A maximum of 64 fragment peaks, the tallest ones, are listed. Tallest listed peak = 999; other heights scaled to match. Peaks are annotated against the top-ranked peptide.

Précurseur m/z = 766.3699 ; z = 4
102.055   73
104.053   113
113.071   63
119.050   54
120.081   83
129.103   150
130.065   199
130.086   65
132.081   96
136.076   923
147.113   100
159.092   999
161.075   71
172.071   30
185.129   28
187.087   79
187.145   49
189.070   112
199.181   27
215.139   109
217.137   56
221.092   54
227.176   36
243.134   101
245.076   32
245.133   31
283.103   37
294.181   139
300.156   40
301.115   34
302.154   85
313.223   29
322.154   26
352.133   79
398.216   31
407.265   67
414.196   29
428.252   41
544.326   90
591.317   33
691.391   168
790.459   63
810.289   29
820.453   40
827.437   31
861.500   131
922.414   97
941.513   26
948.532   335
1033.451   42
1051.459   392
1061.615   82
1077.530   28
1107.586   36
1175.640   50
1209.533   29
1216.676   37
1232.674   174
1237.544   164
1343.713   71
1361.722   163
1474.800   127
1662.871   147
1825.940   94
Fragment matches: [(102.055, "imm(E)"), (104.053, "imm(M)"), (120.081, "imm(F)"), (129.103, "y1-H2O"), (130.086, "y1-NH3"), (136.076, "imm(Y)"), (147.113, "y1"), (159.092, "imm(W)"), (161.075, "internal GM-CO"), (172.071, "internal GN"), (185.129, "internal LA"), (189.070, "internal GM"), (215.139, "internal LE-CO"), (217.137, "internal ML-CO"), (221.092, "internal YG"), (243.134, "internal LE"), (245.076, "internal DE"), (245.133, "internal ML"), (283.103, "internal EGN-H2O"), (294.181, "y2"), (300.156, "internal LAD"), (301.115, "internal EGN"), (302.154, "internal GML"), (313.223, "b3"), (352.133, "internal YGM"), (398.216, "internal FHL"), (407.265, "y3"), (414.196, "internal LEGN"), (428.252, "b4"), (544.326, "y4"), (591.317, "b5"), (691.391, "y5"), (790.459, "y6"), (861.500, "y7"), (922.414, "b8"), (948.532, "y8"), (1033.451, "b9-H2O"), (1051.459, "b9"), (1061.615, "y9"), (1175.640, "y10"), (1232.674, "y11"), (1237.544, "b10"), (1343.713, "y12-H2O"), (1361.722, "y12"), (1474.800, "y13"), (1662.871, "y15"), (1825.940, "y16")]
Leading candidate: KLADYTDDEWYGMLEGNLSAVFHLFK 0.99
Molecular formula: C142H204N32O42S; Precursor mass error: -0.9 ppm; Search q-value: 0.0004; Protein match: Putative oxidoreductase YtkK (ytkK, O34308); Position in protein: 96-121; Protein's organism: Bacillus subtilis; Measured neutral mass: 3061.450 Da; Order not shown by the fragments: K1-A3, T6-D8, G12-M13

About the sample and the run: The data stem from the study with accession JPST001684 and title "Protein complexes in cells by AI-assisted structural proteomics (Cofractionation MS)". The sample was prepared from Bacillus subtilis subsp. subtilis str. 168. Sample conditions: strain: 168. The digestion used trypsin. The data come from Q Exactive.